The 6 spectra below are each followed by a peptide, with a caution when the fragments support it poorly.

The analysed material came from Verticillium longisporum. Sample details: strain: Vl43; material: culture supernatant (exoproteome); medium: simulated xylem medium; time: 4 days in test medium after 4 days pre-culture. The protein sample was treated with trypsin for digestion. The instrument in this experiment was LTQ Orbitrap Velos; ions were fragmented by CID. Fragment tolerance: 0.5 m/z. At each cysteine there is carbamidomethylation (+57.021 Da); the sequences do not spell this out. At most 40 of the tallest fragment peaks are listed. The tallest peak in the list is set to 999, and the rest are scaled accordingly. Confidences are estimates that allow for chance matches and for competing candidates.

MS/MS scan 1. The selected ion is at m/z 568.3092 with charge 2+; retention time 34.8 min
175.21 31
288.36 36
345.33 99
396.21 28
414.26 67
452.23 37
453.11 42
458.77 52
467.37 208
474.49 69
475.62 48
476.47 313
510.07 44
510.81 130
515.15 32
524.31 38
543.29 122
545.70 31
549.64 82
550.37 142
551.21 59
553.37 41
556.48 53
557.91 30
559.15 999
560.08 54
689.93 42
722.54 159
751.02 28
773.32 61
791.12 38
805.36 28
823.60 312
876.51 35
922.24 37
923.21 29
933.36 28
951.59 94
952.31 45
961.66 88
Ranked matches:
1. ALQTFTQ(deam)GLR 0.98
Explained intensity: 66% | Observed mass: 1134.604 Da
Ions assigned:
175.21 → y1+
288.36 → y2+
345.33 → y3+
414.26 → b4+
467.37 → y8-H2O++
474.49 → y4+
476.47 → y8++
543.29 → b5-H2O+
559.15 → prec-H2O++
722.54 → y6+
823.60 → y7+
951.59 → y8+
961.66 → b9+

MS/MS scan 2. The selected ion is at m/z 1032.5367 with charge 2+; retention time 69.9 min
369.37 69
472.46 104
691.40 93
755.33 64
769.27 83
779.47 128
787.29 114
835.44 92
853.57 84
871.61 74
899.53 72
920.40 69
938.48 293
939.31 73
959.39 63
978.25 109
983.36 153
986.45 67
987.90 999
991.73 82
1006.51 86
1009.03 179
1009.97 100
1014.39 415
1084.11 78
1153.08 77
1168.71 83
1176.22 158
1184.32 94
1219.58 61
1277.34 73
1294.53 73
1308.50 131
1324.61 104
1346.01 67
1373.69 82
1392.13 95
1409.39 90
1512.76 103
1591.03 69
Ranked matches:
1. DLPLINPNWLTDPTDVAVA 0.60
Observed mass: 2063.059 Da
Ions assigned:
769.27 → y8-H2O+
787.29 → y8+
983.36 → y10-H2O+
1512.76 → y14+

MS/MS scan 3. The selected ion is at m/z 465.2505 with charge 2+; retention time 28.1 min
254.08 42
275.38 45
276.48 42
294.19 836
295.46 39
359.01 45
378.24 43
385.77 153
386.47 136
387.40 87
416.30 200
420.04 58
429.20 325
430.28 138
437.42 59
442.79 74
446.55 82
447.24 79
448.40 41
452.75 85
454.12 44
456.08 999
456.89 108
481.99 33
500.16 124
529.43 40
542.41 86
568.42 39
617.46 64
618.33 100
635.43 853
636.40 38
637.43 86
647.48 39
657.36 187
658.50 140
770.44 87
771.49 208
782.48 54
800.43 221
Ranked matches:
1. ASLDIPGQ(deam)K 0.80
2. ASLDIPGQK with an M+1 precursor 0.10
Observed mass: 928.486 Da
Ions assigned, taking the likeliest candidate:
254.08 → b3-H2O+
386.47 → y7++
456.08 → prec-H2O++
500.16 → b5+
771.49 → y7+

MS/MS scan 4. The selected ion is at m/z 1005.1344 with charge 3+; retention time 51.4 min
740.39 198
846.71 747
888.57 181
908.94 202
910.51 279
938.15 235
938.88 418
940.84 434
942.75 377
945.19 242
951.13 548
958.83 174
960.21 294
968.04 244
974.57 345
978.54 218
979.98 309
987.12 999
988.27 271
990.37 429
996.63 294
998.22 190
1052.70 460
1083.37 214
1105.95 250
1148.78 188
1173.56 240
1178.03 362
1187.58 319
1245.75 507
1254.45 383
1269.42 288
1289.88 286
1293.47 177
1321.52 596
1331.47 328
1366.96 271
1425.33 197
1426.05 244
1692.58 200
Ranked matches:
1. FSVTAPSGANTVLCAN(deam)TPSNLGLTCTSGASG 0.30
2. FSVTAPSGAN(deam)TVLCANTPSNLGLTCTSGASG 0.20
Observed mass: 3012.381 Da
Ions assigned, taking the likeliest candidate:
740.39 → y8+
846.71 → b17++
910.51 → y10+
938.88 → b19++
987.12 → b20-H2O++
1052.70 → b21++
1245.75 → b13+
1321.52 → y14+
1426.05 → b29++

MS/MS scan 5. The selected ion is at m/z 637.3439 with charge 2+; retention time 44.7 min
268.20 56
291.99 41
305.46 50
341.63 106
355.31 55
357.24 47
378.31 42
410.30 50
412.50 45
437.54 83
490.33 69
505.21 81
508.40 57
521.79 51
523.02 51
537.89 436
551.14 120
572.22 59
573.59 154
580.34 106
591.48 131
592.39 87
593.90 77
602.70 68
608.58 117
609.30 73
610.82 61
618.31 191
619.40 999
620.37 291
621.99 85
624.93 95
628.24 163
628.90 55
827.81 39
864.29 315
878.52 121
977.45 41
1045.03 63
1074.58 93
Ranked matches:
1. AGAPLPELFSGSK 0.85
Explained intensity: 33% | Observed mass: 1272.673 Da
Ions assigned:
378.31 → y4+
410.30 → b5+
537.89 → y10++
573.59 → y11++
618.31 → b7-H2O+
628.24 → prec-H2O++
864.29 → y8+
878.52 → b9-H2O+
977.45 → y9+
1074.58 → y10+

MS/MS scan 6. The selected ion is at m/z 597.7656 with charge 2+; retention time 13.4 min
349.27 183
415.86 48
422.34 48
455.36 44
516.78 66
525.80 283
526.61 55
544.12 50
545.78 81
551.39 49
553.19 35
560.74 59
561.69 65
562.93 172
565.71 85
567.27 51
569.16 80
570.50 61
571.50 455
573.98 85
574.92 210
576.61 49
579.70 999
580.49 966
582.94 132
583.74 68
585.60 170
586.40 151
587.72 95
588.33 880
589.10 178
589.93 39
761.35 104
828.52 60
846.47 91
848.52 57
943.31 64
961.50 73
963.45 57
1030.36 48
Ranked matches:
1. GSSN(deam)SGGQGIN(deam)SK 0.98
Explained intensity: 29% | Observed mass: 1193.517 Da
Ions assigned:
349.27 → y3+
525.80 → y11++
588.33 → prec-H2O++
761.35 → y8+
828.52 → b10-H2O+
846.47 → b10+
848.52 → y9+
943.31 → b11-H2O+
961.50 → b11+
963.45 → y10+
1030.36 → b12-H2O+